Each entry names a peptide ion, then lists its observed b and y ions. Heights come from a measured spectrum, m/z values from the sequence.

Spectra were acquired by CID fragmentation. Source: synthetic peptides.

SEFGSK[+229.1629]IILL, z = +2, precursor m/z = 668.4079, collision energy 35
245.186 : 500 [y(2)+]
358.270 : 300 [y(3)+]
364.150 : 100 [b(3)+]
433.234 : 200 [b(6)++]
458.326 : 200 [y(6)++]
471.354 : 500 [y(4)+]
486.836 : 200 [y(7)++]
489.777 : 1500 [b(7)++]
508.204 : 200 [b(5)+]
546.319 : 6099 [b(8)++]
560.371 : 800 [y(8)++]
602.861 : 10000 [b(9)++]
624.892 : 500 [y(9)++]
828.612 : 100 [y(5)+]
865.462 : 500 [b(6)+]
915.644 : 100 [y(6)+]
972.665 : 200 [y(7)+]
978.546 : 900 [b(7)+]
1091.630 : 1200 [b(8)+]

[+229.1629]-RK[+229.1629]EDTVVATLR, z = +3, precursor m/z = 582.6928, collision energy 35
175.119 : 1100 [y(1)+]
230.648 : 600 [y(4)++]
288.203 : 100 [y(2)+]
372.268 : 500 [b(2)++]
386.271 : 200 [b(1)+]
389.251 : 100 [y(3)+]
436.790 : 1200 [b(3)++]
437.753 : 300 [y(8)++]
460.288 : 300 [y(4)+]
494.303 : 10000 [b(4)++]
502.275 : 100 [y(9)++]
559.356 : 900 [y(5)+]
594.361 : 400 [b(6)++]
643.895 : 800 [b(7)++]
658.425 : 500 [y(6)+]
679.414 : 700 [b(8)++]
680.904 : 600 [y(10)++]
729.938 : 900 [b(9)++]
759.472 : 4900 [y(7)+]
786.480 : 4199 [b(10)++]
874.499 : 300 [y(8)+]
1003.542 : 100 [y(9)+]

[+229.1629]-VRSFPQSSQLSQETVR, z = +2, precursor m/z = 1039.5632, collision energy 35
329.239 : 759 [b(1)+]
375.235 : 1772 [y(3)+]
485.340 : 1519 [b(2)+]
504.278 : 506 [y(4)+]
572.372 : 759 [b(3)+]
623.841 : 1393 [b(9)++]
631.820 : 127 [y(11)++]
632.336 : 506 [y(5)+]
680.383 : 1013 [b(10)++]
719.440 : 3796 [b(4)+]
723.899 : 1140 [b(11)++]
753.881 : 253 [y(13)++]
787.928 : 2152 [b(12)++]
797.397 : 380 [y(14)++]
816.493 : 380 [b(5)+]
832.452 : 1266 [y(7)+]
852.449 : 4683 [b(13)++]
875.448 : 886 [y(15)++]
902.973 : 2152 [b(14)++]
944.552 : 2152 [b(6)+]
952.507 : 4558 [b(15)++]
960.511 : 4177 [y(8)+]
1047.543 : 759 [y(9)+]
1118.616 : 759 [b(8)+]
1134.575 : 1266 [y(10)+]
1246.674 : 1519 [b(9)+]
1262.634 : 380 [y(11)+]
1359.758 : 10000 [b(10)+]
1446.790 : 1393 [b(11)+]
1506.755 : 3037 [y(13)+]
1574.849 : 1266 [b(12)+]
1593.787 : 4937 [y(14)+]
1703.891 : 4558 [b(13)+]
1804.939 : 1140 [b(14)+]
1904.007 : 4558 [b(15)+]

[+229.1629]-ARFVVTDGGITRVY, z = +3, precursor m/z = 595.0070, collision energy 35
229.158 : 200 [b(2)++]
301.207 : 100 [b(1)+]
302.692 : 200 [b(3)++]
326.195 : 200 [y(5)++]
352.226 : 200 [b(4)++]
401.760 : 500 [b(5)++]
437.251 : 200 [y(3)+]
440.730 : 200 [y(8)++]
452.284 : 400 [b(6)++]
491.254 : 300 [y(9)++]
509.798 : 10000 [b(7)++]
538.298 : 1500 [y(4)+]
540.788 : 3501 [y(10)++]
566.819 : 900 [b(9)++]
590.322 : 100 [y(11)++]
623.361 : 1100 [b(10)++]
651.382 : 300 [y(5)+]
673.885 : 200 [b(11)++]
703.445 : 100 [b(4)+]
708.404 : 300 [y(6)+]
741.907 : 200 [y(13)++]
765.425 : 4199 [y(7)+]
802.514 : 300 [b(5)+]
880.452 : 500 [y(8)+]
981.500 : 400 [y(9)+]

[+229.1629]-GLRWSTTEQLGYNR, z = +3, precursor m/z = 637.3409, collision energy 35
255.127 : 323 [y(4)++]
278.692 : 1398 [b(3)++]
287.192 : 430 [b(1)+]
289.162 : 430 [y(2)+]
311.669 : 107 [y(5)++]
371.732 : 430 [b(4)++]
400.276 : 645 [b(2)+]
415.248 : 430 [b(5)++]
452.225 : 1505 [y(3)+]
465.772 : 645 [b(6)++]
490.743 : 323 [y(8)++]
509.247 : 4731 [y(4)+]
516.295 : 860 [b(7)++]
541.267 : 538 [y(9)++]
556.377 : 538 [b(3)+]
580.817 : 9463 [b(8)++]
584.783 : 323 [y(10)++]
622.331 : 10000 [y(5)+]
644.846 : 6880 [b(9)++]
677.823 : 323 [y(11)++]
701.388 : 2473 [b(10)++]
729.899 : 8389 [b(11)++]
742.456 : 215 [b(4)+]
750.389 : 4087 [y(6)+]
755.873 : 538 [y(12)++]
811.430 : 3655 [b(12)++]
812.416 : 1720 [y(13)++]
829.488 : 215 [b(5)+]
868.452 : 5376 [b(13)++]
879.432 : 2473 [y(7)+]
930.536 : 323 [b(6)+]
980.480 : 1183 [y(8)+]
1031.583 : 215 [b(7)+]
1081.527 : 430 [y(9)+]
1160.626 : 323 [b(8)+]
1168.559 : 538 [y(10)+]
1288.685 : 323 [b(9)+]
1354.639 : 538 [y(11)+]
1401.769 : 107 [b(10)+]

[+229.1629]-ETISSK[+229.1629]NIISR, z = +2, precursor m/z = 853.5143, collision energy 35
262.151 : 400 [y(2)+]
359.213 : 3701 [b(1)+]
375.235 : 1100 [y(3)+]
460.260 : 4299 [b(2)+]
480.314 : 200 [y(6)++]
488.319 : 900 [y(4)+]
523.830 : 700 [y(7)++]
552.837 : 800 [b(6)++]
567.346 : 1000 [y(8)++]
573.345 : 2500 [b(3)+]
602.362 : 1500 [y(5)+]
609.858 : 4600 [b(7)++]
623.888 : 1300 [y(9)++]
660.377 : 2000 [b(4)+]
666.400 : 7100 [b(8)++]
674.411 : 10000 [y(10)++]
722.942 : 9302 [b(9)++]
747.409 : 1400 [b(5)+]
766.458 : 6299 [b(10)++]
959.620 : 1500 [y(6)+]
1046.652 : 3301 [y(7)+]
1104.667 : 1200 [b(6)+]
1133.684 : 8198 [y(8)+]
1218.709 : 2000 [b(7)+]
1246.768 : 3501 [y(9)+]
1331.793 : 1600 [b(8)+]
1347.816 : 6001 [y(10)+]
1444.878 : 1600 [b(9)+]
1531.910 : 3999 [b(10)+]